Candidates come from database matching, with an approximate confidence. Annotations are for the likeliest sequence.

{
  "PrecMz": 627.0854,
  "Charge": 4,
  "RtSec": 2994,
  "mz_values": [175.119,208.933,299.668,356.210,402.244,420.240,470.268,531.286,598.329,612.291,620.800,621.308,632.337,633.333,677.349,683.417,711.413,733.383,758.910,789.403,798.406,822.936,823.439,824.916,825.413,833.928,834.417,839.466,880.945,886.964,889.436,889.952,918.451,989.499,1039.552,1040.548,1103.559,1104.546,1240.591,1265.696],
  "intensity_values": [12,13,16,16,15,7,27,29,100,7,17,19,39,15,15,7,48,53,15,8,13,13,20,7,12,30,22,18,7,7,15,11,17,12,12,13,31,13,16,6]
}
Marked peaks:
* 175.119 = y1+ +R
* 402.244 = y3+ +NL
* 531.286 = y4+ +E
* 632.337 = y5+ +T
* 733.383 = y6+ +T
* 918.451 = y8+ +GQ
* 989.499 = y9+ +A
* 1240.591 = y11+ +HN
* 620.800 = y11++
* 677.349 = y12++ +L
* 798.406 = y14++ +EI
* 833.928 = y15++ +A
* 470.268 = b4+
* 598.329 = b5+ +Q
* 299.668 = b5++
* 711.413 = b6+ +L
* 356.210 = b6++
* 839.466 = b7+ +Q
* 420.240 = b7++
* 1039.552 = b9+ +AE
* 758.910 = b13++
* 822.936 = b15++ +AG
* 886.964 = b16++ +Q
* 612.291 = y11-NH3++
* 789.403 = y14-H2O++
* 824.916 = y15-H2O++
* 825.413 = y15-NH3++
* 889.436 = y16-NH3++
* 683.417 = a6+
* 823.439 = b15++ iso1
* 1040.548 = b9+ iso1
Potential peptides:
#1 ARLEQLQAEILHNAGQTTENLR	near certain
Monoisotopic mass: 2504.3095 Da
Precursor error: +1.2 ppm
Cleavages seen: 16 of 21
Protein: RNA polymerase-binding transcription factor DksA (dksA, A0A105LVX7)
Precursor neutral mass: 2504.312 Da

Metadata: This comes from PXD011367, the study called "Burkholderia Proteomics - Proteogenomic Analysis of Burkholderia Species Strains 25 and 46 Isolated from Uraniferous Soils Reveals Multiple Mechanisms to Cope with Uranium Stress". The sample was taken from Burkholderia sp. H5.7(2011). Recorded for this sample: strain: SRS-46; genome: SAMN08567954; material: cells; treatment: untreated (no uranium); dose: 0 µM uranium; time: 1 day; medium: 4 M medium with 0.04% yeast extract. Digestion was done with trypsin. Instrument of acquisition: Q Exactive.